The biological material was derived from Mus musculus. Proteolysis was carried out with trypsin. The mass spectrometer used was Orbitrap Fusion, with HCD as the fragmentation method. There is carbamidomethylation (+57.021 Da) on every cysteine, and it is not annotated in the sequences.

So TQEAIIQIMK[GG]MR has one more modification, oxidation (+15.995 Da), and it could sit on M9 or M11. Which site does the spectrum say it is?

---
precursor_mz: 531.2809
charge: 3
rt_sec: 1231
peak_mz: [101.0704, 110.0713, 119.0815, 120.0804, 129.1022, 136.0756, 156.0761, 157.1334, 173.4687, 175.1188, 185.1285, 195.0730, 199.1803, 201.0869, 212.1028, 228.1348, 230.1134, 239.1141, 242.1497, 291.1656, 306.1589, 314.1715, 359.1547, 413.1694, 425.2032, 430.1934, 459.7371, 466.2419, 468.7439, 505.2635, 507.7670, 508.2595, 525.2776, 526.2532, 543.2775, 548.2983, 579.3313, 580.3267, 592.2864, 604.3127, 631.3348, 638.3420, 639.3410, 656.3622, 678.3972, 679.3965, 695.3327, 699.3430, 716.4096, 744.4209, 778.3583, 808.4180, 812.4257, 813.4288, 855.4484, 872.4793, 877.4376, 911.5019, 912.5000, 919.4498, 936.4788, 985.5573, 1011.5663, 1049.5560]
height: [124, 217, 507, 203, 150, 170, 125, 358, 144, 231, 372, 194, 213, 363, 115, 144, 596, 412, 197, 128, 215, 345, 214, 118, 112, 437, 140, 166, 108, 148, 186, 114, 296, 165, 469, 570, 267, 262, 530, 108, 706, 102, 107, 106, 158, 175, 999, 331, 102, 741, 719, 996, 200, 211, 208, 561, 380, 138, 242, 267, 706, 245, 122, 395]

The modification is on M9: TQEAIIQIM[Oxidation]K[GG]MR. On the basis of y2+ at 306.1589 and y3+ at 548.2983, the site that fits is M9, not M11.

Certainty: 0.99
Annotated peaks: [(175.1188, "y1+"), (306.1589, "y2+"), (548.2983, "y3+"), (695.3327, "y4+"), (808.4180, "y5+"), (936.4788, "y6+"), (468.7439, "y6++"), (1049.5560, "y7+"), (525.2776, "y7++"), (230.1134, "b2+"), (359.1547, "b3+"), (430.1934, "b4+"), (543.2775, "b5+"), (656.3622, "b6+"), (631.3348, "y4-CH4SO+"), (744.4209, "y5-CH4SO+"), (872.4793, "y6-CH4SO+"), (919.4498, "y6-NH3+"), (985.5573, "y7-CH4SO+"), (212.1028, "b2-H2O+"), (413.1694, "b4-NH3+"), (526.2532, "b5-NH3+"), (639.3410, "b6-NH3+"), (314.1715, "internal EAI"), (101.0704, "imm. Q")]